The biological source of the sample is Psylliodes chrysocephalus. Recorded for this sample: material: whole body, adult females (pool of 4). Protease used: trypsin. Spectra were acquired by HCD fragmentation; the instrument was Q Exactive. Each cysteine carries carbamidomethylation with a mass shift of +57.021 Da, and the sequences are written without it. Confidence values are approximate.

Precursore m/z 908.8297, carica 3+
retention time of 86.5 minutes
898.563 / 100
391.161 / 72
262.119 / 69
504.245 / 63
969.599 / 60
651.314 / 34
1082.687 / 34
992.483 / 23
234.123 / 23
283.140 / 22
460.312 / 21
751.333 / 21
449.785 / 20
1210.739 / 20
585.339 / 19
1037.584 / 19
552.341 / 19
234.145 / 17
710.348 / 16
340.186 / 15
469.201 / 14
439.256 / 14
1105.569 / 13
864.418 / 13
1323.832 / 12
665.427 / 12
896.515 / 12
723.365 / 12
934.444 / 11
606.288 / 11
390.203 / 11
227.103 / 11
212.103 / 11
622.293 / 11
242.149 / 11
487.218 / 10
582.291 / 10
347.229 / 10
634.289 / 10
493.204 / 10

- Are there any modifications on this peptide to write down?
  Nope.

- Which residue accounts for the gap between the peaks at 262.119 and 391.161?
  The residue mass of glutamate (E) is 129.043, which matches the gap of 129.042.

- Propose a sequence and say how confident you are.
  NFELFPANPNQELQLAPELVLISK - 99%

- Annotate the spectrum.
  212.103: int(NP)
227.103: int(PE)
234.123: a2
234.145: y2
242.149: int(LQ)
262.119: b2
283.140: int(PAN)
340.186: int(PEL)
347.229: y3
390.203: int(FEL)
391.161: b3
439.256: int(PELV)
449.785: y8^2
460.312: y4
469.201: int(PNQE)
487.218: b4-17
504.245: b4
552.341: int(PELVL)
582.291: int(PNQEL)
622.293: int(PANPNQ)
634.289: b5-17
651.314: b5
665.427: int(PELVLI)
710.348: int(PNQELQ)
896.515: y16^2
898.563: y8
969.599: y9
1037.584: y19^2
1082.687: y10
1210.739: y11
1323.832: y12

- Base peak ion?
  That's y8 at m/z 898.563, in other words the last 8 residues (PELVLISK), charge 1+.